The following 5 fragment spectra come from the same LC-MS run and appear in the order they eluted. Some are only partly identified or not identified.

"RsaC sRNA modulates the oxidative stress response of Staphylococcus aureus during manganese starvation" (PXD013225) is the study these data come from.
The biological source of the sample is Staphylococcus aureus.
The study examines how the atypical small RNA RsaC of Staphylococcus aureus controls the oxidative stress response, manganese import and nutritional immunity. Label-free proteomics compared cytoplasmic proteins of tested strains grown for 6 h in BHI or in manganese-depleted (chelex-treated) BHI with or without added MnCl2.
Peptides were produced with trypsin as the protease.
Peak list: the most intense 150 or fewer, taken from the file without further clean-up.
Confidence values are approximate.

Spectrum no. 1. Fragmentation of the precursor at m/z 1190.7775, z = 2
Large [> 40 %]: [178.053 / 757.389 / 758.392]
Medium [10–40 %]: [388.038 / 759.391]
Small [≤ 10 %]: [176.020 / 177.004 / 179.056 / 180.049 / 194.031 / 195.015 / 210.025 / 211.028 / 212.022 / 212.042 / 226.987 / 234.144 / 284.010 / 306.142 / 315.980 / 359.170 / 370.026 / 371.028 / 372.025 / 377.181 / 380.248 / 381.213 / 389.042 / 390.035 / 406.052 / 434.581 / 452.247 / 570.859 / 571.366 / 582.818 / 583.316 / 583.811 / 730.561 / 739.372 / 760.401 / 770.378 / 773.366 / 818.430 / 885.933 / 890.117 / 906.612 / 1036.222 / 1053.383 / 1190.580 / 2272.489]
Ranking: no reliable match

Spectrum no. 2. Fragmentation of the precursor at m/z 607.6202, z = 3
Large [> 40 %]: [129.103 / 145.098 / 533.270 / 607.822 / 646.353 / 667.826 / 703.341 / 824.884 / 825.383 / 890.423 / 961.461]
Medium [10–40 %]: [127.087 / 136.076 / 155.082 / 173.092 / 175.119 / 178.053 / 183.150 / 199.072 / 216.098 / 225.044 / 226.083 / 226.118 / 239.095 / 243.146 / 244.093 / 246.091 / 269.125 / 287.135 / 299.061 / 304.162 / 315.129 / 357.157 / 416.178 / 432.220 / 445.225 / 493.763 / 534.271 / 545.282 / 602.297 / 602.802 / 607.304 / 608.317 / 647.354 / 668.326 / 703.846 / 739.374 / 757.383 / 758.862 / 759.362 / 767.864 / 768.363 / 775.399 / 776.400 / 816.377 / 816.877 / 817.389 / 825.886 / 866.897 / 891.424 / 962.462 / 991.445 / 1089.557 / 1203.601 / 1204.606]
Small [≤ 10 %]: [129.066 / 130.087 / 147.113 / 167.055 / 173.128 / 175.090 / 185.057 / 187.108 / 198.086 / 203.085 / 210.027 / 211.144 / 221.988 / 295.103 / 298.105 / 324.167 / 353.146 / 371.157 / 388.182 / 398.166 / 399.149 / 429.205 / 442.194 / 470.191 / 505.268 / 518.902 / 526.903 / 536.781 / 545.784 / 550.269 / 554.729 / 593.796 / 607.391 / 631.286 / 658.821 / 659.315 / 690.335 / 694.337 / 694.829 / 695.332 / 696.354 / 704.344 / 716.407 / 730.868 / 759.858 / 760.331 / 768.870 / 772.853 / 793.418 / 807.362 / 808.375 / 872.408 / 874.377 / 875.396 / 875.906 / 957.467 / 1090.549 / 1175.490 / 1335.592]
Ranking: no peptide assigned

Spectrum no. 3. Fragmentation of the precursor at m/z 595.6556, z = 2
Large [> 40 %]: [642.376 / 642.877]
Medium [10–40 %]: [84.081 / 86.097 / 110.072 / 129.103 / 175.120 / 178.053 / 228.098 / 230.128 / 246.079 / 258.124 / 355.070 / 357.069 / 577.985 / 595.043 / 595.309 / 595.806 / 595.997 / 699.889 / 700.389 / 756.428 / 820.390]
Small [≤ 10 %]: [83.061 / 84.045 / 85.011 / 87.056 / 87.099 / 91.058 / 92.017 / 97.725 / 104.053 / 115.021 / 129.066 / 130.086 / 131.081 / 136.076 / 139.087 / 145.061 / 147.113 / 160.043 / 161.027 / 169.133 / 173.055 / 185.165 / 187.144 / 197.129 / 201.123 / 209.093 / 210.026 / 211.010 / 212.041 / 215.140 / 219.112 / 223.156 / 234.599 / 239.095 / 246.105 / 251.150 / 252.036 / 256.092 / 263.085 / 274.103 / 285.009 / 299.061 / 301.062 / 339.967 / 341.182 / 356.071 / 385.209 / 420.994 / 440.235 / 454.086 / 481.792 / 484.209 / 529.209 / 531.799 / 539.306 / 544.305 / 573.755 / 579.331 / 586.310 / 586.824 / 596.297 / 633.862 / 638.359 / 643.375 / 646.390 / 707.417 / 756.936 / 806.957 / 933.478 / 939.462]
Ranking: not identified

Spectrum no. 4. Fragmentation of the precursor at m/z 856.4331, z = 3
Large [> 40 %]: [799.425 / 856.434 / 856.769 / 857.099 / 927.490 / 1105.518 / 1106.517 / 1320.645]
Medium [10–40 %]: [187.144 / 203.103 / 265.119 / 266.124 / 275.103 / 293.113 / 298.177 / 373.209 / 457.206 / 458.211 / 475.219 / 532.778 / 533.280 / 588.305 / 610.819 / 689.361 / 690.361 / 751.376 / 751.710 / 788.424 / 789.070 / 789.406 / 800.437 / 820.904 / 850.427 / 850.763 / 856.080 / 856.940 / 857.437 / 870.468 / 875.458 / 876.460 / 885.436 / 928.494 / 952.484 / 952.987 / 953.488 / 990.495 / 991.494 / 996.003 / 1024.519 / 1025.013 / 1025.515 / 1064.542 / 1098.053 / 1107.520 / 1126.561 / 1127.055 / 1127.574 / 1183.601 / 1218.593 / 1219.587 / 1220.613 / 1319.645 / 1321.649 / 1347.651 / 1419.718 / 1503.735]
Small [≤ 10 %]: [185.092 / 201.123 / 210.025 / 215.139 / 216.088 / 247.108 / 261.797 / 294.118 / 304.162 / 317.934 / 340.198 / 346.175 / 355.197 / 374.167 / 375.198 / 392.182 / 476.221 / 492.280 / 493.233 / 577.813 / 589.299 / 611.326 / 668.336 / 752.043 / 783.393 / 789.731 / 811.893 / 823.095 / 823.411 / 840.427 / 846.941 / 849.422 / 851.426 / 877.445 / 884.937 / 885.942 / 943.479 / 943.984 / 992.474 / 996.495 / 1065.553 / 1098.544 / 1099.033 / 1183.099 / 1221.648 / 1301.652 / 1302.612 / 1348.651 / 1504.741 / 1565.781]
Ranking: unassigned

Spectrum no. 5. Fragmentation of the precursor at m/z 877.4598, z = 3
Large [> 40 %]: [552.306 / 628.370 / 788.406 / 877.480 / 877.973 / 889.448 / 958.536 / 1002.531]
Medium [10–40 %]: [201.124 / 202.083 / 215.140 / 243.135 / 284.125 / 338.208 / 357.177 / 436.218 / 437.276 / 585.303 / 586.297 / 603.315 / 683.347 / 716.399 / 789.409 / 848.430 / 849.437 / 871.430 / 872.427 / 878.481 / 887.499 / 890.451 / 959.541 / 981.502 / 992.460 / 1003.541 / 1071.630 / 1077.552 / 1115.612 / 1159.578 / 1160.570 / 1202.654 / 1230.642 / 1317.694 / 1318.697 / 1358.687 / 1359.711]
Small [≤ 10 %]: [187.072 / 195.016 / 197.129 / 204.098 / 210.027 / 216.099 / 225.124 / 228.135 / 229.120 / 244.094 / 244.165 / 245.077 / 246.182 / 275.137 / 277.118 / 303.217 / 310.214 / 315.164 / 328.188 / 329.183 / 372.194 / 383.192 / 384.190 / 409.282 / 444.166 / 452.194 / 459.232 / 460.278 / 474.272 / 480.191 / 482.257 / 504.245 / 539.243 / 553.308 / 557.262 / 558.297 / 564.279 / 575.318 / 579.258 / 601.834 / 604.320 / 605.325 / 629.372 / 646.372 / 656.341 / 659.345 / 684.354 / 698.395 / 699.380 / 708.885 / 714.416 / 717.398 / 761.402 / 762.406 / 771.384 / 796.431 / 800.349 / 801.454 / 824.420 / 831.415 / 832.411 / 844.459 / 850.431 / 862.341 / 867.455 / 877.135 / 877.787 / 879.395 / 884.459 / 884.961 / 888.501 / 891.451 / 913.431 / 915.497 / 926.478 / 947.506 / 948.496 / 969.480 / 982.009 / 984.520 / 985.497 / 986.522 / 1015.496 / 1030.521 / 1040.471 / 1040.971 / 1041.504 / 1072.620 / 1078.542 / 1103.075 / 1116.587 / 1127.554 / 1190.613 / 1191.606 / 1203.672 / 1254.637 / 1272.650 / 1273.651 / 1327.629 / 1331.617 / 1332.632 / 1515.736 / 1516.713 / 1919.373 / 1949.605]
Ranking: none found